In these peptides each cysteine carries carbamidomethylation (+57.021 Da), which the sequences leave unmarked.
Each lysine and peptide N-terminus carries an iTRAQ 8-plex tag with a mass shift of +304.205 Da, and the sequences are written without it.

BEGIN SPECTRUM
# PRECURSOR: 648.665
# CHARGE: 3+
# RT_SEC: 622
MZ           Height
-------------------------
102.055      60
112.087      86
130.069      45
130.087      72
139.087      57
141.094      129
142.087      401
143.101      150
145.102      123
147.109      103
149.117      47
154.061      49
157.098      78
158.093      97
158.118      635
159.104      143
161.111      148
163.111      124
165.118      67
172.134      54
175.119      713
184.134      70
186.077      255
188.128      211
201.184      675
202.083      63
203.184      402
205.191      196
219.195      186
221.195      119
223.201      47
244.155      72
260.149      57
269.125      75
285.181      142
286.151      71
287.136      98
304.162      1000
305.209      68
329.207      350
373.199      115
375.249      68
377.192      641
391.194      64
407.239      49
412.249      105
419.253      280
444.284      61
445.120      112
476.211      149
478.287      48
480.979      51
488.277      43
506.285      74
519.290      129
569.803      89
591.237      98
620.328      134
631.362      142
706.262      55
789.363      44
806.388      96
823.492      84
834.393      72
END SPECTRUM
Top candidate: NSNADAEDKSER
Conf.: almost certain
Modifications: only the fixed ones; Chemical formula: C64[13C]14H130N24[15N]2O31; Monoisotopic mass: 1942.9806 Da; Share of listed intensity explained: 31%; Backbone bonds with an ion: 8 of 11; From protein: Polyglutamine-binding protein 1 (Pqbp1, Q6PCT5); Residues: 94-105; Measured neutral mass: 1942.973 Da; Order not shown by the fragments: A4-D5, A6-D8
Peak assignments:
y1	175.12
y2	304.16
y3	391.19
y4	823.49
y4(2+)	412.25
y7(2+)	569.80
b1	419.25
b2	506.29
b3	620.33
b5	806.39
y1-NH3	158.09
y2-H2O	286.15
y2-NH3	287.14
b2-H2O	488.28
b5-NH3	789.36
a2	478.29
immonium E	102.06
immonium R-NH3	112.09
tag ion	305.21

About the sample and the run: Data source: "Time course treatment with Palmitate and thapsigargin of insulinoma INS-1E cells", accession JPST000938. Taxonomy: Rattus rattus. The protease used was trypsin. Which instrument and fragmentation? LTQ Orbitrap Velos and HCD.